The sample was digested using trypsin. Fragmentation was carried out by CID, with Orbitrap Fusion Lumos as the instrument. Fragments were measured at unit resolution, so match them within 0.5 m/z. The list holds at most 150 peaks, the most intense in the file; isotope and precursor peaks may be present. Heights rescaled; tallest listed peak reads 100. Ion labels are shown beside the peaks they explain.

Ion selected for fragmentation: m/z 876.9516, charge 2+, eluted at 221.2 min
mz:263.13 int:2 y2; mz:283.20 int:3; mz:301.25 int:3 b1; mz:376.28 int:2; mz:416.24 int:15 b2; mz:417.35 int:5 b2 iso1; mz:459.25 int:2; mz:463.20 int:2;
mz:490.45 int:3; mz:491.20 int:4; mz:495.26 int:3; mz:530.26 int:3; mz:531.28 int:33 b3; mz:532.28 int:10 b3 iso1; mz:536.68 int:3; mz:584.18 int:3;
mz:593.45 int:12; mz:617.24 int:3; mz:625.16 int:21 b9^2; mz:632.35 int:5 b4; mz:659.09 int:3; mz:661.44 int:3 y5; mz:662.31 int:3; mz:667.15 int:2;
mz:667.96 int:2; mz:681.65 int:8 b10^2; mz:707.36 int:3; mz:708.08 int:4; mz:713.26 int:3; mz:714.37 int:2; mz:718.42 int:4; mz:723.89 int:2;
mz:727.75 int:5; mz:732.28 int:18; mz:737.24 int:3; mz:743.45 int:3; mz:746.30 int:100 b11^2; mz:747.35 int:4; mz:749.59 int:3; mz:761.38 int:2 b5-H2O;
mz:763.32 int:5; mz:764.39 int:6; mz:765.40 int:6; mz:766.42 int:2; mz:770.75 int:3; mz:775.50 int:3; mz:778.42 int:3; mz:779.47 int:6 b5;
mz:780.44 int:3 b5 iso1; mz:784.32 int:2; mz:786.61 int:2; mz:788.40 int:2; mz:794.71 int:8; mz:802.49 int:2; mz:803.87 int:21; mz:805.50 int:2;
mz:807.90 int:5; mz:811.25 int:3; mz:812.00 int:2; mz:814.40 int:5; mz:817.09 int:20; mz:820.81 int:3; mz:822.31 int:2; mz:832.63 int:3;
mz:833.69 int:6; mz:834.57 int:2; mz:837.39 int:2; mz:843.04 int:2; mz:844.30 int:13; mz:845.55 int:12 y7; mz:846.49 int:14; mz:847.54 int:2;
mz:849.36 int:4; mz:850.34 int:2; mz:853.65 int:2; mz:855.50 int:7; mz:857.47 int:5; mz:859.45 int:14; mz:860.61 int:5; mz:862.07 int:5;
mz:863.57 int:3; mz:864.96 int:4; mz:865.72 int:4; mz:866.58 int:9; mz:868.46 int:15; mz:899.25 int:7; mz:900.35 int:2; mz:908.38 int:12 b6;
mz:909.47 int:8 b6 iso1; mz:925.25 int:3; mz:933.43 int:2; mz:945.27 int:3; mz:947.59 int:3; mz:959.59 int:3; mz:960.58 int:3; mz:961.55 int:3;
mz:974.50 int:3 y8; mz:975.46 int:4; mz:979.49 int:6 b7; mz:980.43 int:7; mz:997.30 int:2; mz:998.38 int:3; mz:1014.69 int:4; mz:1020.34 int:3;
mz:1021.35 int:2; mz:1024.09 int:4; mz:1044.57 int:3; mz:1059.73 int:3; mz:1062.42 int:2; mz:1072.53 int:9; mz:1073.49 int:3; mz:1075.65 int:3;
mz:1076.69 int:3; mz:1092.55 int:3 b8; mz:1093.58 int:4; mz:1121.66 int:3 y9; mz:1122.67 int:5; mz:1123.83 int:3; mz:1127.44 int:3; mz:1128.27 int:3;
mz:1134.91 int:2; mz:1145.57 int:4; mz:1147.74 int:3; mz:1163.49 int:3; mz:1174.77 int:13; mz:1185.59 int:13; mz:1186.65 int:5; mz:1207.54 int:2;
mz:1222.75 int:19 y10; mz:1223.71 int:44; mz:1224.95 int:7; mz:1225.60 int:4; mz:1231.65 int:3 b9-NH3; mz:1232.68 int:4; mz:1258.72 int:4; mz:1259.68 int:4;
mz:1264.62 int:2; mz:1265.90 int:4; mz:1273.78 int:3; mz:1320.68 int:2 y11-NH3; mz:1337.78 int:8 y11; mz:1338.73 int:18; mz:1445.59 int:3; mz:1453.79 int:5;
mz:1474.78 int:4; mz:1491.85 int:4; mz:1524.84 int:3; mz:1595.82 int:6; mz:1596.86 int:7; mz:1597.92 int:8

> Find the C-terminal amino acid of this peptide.
F, phenylalanine.

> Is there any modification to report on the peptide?
Yes, the peptide is modified: a TMT 6/10/11-plex tag on the N-terminus.

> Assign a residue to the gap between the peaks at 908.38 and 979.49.
The spacing comes out at 71.11. That corresponds to alanine (A), residue mass 71.04.

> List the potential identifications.
(+229.16)-ADDTFEALRIEPF
Estimated probability: 0.99

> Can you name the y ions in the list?
y2, y5, y7, y8, y9, y10 and y11.

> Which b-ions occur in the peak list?
b1, b2, b3, b4, b5, b6, b7, b8, b9, b10 and b11.

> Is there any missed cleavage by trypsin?
Yes: after R9 (1 in all).

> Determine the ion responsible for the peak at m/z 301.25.
Assignment for m/z 301.25: b1, i.e. the first residue (A), charge 1+.